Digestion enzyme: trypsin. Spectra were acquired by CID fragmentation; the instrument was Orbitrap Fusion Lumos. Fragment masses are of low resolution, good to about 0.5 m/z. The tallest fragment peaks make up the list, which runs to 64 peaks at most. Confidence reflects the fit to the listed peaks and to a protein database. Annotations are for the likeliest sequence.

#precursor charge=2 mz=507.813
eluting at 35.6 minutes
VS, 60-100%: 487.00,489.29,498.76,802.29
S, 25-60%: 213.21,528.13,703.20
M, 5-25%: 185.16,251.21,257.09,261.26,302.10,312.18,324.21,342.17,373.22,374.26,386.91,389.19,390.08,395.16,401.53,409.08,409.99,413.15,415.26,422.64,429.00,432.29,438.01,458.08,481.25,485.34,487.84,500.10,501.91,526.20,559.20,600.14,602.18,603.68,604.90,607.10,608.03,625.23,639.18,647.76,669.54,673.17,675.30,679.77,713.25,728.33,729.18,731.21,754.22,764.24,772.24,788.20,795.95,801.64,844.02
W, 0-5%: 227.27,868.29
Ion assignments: 390.08 y3, 489.29 y4, 602.18 y5, 703.20 y6, 802.29 y7, 401.53 y7²⁺, 458.08 y8²⁺, 213.21 b2, 312.18 b3, 413.15 b4, 526.20 b5, 625.23 b6, 754.22 b7, 868.29 b8, 395.16 b4-H2O, 185.16 a2, 498.76 parent-H2O²⁺
ID: VIVTLVENK
Est. probability: 99%
Other contenders: none in contention
PTMs: none; Formula: C46H83N11O14; Matched intensity: 48%; Cleavages seen: 8 of 8; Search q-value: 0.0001